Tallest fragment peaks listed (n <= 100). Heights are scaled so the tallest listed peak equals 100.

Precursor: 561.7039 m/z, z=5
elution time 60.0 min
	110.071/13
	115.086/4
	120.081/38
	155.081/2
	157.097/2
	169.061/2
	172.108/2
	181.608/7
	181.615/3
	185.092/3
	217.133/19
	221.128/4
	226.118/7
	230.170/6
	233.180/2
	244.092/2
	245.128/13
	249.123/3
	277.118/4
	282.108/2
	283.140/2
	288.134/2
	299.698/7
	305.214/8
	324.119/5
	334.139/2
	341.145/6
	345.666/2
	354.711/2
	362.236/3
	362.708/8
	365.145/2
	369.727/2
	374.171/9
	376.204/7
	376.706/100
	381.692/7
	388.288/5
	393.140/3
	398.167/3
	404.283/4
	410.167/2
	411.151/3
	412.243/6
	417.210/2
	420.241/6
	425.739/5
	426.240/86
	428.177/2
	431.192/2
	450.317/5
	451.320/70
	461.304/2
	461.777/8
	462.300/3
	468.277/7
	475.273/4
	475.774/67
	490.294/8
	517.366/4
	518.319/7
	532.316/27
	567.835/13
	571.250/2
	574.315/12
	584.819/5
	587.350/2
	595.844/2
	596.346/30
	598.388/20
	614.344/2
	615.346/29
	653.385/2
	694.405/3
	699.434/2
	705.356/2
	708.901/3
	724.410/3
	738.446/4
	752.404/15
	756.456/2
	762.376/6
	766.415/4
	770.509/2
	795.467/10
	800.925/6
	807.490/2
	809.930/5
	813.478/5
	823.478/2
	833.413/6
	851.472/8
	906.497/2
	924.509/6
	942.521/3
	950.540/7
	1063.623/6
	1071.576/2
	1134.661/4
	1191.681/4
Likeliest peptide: [TMTpro]-YFHVVIAGPQDSPFEGGTFK[TMTpro]
Assignment confidence: 0.99
Monoisotopic mass: 2803.4830 Da
Precursor mass error: +0.0 ppm
Share of listed intensity explained: 79%
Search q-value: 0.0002
Source protein: Ubiquitin-conjugating enzyme E2 N (UBE2N, P61088)
Observed mass: 2803.483 Da
Stretches of unproven order: P9-Q10, P13-F14
Assigned peaks: imm. H 110.071; imm. F 120.081; internal GP 155.081; internal SP-CO 157.097; internal SP 185.092; internal PF-CO 217.133; internal TF-CO 221.128; internal PQ 226.118; internal QD 244.092; internal PF 245.128; internal TF 249.123; internal FE 277.118; internal GPQ 283.140; y2^2 299.698; tag ion 305.214; internal FEG 334.139; internal PQD 341.145; y4-H2O^2 369.727; internal PFE 374.171; b3^2 376.706; internal GPQD 398.167; b4^2 426.240; internal PQDS 428.177; internal PFEG 431.192; y1 451.320; b1 468.277; b5^2 475.774; b6^2 532.316; b7^2 567.835; y8-H2O^2 584.819; a2 587.350; b8^2 596.346; y2 598.388; b2 615.346; y3 699.434; b10^2 708.901; a3 724.410; y4-H2O 738.446; b3 752.404; y4 756.456; b11^2 766.415; y5-H2O 795.467; b12-H2O^2 800.925; b12^2 809.930; y5 813.478; a4 823.478; b4 851.472; y6-H2O 924.509; y6 942.521; b5 950.540; b6 1063.623; y7-H2O 1071.576; b7 1134.661; b8 1191.681

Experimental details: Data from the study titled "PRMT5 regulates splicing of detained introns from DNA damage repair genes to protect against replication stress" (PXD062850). Sample: Homo sapiens. Experimental condition: material: Merkel cell carcinoma cells. For digestion, trypsin was used. For these measurements the instrument was Orbitrap Eclipse and fragmentation was done by HCD.